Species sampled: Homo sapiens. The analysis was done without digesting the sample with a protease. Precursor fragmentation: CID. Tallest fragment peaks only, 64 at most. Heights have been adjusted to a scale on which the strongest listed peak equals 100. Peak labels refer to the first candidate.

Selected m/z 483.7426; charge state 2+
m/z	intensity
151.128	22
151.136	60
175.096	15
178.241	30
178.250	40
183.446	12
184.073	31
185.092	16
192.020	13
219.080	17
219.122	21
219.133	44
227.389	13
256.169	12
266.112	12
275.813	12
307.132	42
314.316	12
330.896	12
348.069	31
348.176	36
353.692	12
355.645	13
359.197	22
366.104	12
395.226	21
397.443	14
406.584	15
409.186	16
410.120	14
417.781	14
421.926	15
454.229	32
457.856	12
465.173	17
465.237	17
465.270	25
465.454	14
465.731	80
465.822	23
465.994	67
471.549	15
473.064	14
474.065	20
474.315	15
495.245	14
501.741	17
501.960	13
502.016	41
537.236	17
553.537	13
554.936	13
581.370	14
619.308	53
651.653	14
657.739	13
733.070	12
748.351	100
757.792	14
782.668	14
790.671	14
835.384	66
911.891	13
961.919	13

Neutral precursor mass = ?
965.471 Da, which is the difference m/z − 1.00728 multiplied by 2.

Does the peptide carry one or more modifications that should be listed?
No modifications to list.

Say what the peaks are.
mz,ion
185.092,b_2
219.133,y_2
348.176,y_3
454.229,b_5-H2O
495.245,y_4
619.308,b_6
748.351,b_7
835.384,b_8

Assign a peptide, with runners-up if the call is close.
{"SPSSLFESL": 0.99}

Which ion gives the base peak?
You are looking at b_7 at m/z 748.351, which corresponds to the first 7 residues (SPSSLFE), charge 1+.

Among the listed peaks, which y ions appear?
y2, y3 and y4.